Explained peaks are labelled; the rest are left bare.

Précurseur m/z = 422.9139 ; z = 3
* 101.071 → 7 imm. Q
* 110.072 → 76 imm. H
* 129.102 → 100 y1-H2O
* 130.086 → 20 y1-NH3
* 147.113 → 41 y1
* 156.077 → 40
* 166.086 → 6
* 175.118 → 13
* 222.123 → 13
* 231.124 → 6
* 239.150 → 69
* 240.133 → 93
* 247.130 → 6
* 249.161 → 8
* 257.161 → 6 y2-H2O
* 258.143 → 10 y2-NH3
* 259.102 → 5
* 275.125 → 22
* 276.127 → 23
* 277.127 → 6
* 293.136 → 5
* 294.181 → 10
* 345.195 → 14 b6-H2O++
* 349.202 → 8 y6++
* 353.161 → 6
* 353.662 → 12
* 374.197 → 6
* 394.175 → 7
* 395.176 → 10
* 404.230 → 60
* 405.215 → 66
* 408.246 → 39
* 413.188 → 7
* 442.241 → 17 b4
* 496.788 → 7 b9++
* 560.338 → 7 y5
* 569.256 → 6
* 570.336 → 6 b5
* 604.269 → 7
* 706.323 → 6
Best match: RLGDKHATLQK (almost certain, 99%)
Chemical formula: C54H95N19O16; Calculated monoisotopic mass: 1265.7204 Da; Backbone bonds with an ion: 5 of 10; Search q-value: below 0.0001; Taxon: Homo sapiens

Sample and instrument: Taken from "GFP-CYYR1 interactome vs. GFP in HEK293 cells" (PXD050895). Origin (species): Homo sapiens. enzyme=trypsin. Instrument: Q Exactive HF-X, HCD.